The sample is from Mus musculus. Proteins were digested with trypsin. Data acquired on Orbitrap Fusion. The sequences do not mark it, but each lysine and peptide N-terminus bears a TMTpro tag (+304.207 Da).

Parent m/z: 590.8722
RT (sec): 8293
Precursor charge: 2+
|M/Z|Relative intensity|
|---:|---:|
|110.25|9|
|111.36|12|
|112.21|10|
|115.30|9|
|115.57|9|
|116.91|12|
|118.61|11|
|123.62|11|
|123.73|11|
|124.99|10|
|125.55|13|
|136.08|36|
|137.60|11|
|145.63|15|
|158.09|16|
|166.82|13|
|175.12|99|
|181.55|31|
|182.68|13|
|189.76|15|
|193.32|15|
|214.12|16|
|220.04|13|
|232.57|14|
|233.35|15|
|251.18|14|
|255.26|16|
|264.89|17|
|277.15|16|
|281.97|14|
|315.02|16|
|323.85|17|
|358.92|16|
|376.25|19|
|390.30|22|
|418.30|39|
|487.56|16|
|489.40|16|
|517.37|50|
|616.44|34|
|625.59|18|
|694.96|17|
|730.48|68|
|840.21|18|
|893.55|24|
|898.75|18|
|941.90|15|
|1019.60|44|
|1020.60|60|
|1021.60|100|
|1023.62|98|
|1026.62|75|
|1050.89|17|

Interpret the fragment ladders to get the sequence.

With m/z 590.8722 and charge 2+, the precursor has a neutral mass of 1179.730 Da.

b ladder from the N-terminus, baseline proton = 1.007:
b1 418.30: +417.29 = L/I with the terminal +304.21
b2 517.37: +99.07 = V
b3 616.44: +99.07 = V
b4 730.48: +114.04 = N
b5 893.55: +163.07 = Y
From: last b ion; to: whole peptide (MH+ - H2O); difference: 269.18 = a gap consistent with L/I + R

These steps get as far as LVVNY[269.18], leaving the gaps open. Each L may be isoleucine.

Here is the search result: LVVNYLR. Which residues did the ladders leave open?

The gap of 269.18 is LR, calculated 269.185.
The peptide's calculated mass is 1179.730 Da.

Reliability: 95%
What each peak is: 136.08 = imm. Y; 158.09 = y1-NH3; 175.12 = y1; 390.30 = a1; 418.30 = b1; 517.37 = b2; 616.44 = b3; 730.48 = b4; 893.55 = b5